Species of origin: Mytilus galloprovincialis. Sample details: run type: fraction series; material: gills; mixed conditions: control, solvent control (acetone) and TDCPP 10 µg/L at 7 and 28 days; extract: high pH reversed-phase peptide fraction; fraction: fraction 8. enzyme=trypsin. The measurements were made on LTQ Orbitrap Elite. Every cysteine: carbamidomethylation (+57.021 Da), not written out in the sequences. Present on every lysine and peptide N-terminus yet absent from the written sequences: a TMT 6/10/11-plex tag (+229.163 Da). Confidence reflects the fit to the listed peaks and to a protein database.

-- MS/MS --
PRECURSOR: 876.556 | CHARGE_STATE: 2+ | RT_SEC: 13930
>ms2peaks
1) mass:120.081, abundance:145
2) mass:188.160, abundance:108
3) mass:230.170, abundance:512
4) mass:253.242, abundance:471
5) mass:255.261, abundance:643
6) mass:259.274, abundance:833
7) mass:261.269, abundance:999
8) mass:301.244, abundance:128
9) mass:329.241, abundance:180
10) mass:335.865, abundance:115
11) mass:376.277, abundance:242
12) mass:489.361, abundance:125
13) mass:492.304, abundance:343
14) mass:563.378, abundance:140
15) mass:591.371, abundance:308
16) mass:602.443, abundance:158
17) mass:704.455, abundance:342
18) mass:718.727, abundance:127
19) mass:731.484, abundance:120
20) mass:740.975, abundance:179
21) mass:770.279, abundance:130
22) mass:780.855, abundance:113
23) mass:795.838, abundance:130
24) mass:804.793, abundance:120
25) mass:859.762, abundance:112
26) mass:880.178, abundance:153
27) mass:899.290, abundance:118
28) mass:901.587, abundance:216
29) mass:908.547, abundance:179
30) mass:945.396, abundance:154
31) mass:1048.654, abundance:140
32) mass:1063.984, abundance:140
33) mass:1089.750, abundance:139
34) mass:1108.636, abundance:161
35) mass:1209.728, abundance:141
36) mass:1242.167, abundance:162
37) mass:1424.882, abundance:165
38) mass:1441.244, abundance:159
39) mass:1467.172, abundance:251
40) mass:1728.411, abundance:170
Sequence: VYVLFGLEILK - very strong, 99%
Theoretical neutral mass: 1751.1003 Da | Backbone bonds with an ion: 10 of 10 | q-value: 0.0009 | From protein: Transaldolase (MGAL_10B014335, A0A8B6FQW6) | Residues whose order the peaks leave open: none
Fragment matches: 120.081 [imm. F], 230.170 [cleaved tag], 301.244 [a1], 329.241 [b1], 376.277 [y1], 489.361 [y2], 492.304 [b2], 563.378 [a3], 591.371 [b3], 602.443 [y3], 704.455 [b4], 731.484 [y4], 901.587 [y6], 908.547 [b6], 1048.654 [y7]